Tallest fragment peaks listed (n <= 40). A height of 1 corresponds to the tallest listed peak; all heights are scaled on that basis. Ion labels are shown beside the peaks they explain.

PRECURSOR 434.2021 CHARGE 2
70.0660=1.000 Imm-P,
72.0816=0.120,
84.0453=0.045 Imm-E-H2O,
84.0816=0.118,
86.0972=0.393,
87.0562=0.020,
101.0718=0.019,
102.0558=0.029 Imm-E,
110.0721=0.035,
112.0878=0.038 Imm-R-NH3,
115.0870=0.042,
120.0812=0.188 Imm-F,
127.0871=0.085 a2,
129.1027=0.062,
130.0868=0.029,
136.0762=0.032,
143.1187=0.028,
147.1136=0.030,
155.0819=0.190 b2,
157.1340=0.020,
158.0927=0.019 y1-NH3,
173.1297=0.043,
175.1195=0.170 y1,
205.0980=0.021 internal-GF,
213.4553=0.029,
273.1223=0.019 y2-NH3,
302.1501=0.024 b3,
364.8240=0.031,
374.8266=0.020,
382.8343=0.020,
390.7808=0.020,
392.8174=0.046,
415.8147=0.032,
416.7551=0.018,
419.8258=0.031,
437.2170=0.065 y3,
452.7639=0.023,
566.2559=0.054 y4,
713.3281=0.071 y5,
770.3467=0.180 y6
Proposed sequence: PGFEFDR - very strong
Modified residues: none; Elemental formula: C40H54N10O12; Monoisotopic mass: 866.3923 Da; Mass error: -3.0 ppm; Explained intensity: 64%; Bond coverage: 5 of 6; Protein match: Aminopeptidase B (RNPEP, Q9H4A4); Taxon: Homo sapiens; Cleavage: one end was not made by the enzyme; Order not shown by the fragments: F5-D6

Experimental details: Taxonomy: Homo sapiens. Sample conditions: treatment: vehicle (DMSO); time: 7 h; method: label-free. For digestion, trypsin was used. Fragmentation = HCD.